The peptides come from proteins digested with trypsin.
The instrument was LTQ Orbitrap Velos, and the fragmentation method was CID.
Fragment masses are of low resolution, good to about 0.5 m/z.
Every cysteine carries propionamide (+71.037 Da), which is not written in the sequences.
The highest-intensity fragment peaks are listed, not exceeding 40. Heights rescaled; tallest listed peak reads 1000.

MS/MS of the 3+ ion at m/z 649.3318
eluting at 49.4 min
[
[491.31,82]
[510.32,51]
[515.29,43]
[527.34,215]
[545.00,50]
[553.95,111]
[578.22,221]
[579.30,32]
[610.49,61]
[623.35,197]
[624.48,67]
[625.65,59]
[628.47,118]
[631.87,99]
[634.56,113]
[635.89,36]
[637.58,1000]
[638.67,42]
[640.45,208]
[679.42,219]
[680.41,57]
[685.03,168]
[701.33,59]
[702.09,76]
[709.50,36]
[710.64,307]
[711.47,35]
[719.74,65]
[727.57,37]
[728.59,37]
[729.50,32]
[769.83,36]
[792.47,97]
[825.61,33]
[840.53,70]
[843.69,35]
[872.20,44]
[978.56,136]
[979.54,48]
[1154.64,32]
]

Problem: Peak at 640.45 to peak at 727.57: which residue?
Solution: The spacing of 87.12 matches serine (S), whose residue mass is 87.03.

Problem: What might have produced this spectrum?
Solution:
1) ANQNVLSLQGELTSTENK (confident)

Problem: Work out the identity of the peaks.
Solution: 491.31 y(4); 510.32 b(5)-NH3; 527.34 b(5); 553.95 y(10)++; 578.22 y(5) or b(11)++; 610.49 y(11)++; 623.35 b(6)-NH3; 624.48 b(6)-NH3 iso1; 634.56 b(12)++; 640.45 b(6); 679.42 y(6); 680.41 y(6) iso1; 685.03 b(13)++; 709.50 b(7)-H2O; 710.64 y(13)++; 727.57 b(7); 792.47 y(7); 840.53 b(8); 843.69 b(16)++; 978.56 y(9); 979.54 y(9) iso1; 1154.64 b(11)

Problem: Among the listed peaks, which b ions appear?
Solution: b5, b6, b7, b8, b11, b12, b13 and b16.